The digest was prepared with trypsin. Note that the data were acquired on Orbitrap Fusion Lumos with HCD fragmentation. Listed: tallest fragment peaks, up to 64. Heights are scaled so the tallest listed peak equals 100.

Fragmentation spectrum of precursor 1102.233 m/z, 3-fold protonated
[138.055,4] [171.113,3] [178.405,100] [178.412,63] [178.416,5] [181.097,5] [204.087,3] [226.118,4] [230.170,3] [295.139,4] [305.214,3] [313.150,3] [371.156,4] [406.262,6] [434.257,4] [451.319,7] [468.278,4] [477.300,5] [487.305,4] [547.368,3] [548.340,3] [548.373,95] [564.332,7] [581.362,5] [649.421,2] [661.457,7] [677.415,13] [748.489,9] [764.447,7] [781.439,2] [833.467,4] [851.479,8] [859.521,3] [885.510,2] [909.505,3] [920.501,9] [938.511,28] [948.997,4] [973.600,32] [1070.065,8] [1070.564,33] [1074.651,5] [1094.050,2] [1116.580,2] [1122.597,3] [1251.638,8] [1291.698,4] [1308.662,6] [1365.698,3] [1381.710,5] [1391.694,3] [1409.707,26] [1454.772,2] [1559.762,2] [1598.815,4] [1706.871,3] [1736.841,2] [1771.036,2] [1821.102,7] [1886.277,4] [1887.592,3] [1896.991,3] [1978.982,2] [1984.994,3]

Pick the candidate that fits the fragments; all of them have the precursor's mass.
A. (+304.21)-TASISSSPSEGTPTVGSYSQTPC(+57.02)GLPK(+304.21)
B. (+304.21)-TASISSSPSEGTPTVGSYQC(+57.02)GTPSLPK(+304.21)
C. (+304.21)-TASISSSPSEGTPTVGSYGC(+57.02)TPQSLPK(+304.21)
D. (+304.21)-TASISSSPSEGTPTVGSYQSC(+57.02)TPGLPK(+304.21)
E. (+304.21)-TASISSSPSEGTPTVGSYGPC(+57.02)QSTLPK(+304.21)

Pick C, (+304.21)-TASISSSPSEGTPTVGSYGC(+57.02)TPQSLPK(+304.21).

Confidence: 0.99
Labelled peaks: 548.373 (y2+) | 973.600 (y6+) | 938.511 (b7+) | 1409.707 (b12+) | 677.415 (b4+) | 920.501 (b7-H2O+) | 748.489 (y4+) | 1251.638 (b10+) | 851.479 (b6+) | 764.447 (b5+) | 661.457 (y3+) | 564.332 (b3+) | 451.319 (y1+) | 406.262 (b1+) | 1308.662 (b11+) | 477.300 (b2+) | 1381.710 (a12+) | 1074.651 (y7+) | 1291.698 (y9+) | 295.139 (PQS-H2O internal) | 487.305 (y6++) | 1598.815 (y12+) | 226.118 (PQ internal) | 833.467 (b6-H2O+) | 371.156 (PSEG internal) | 313.150 (PQS internal) | 1706.871 (b15+) | 305.214 (intact tag) | 1122.597 (b9+) | 1391.694 (b12-H2O+) | 859.521 (y5-NH3+) | 649.421 (a4+) | 1454.772 (y10+)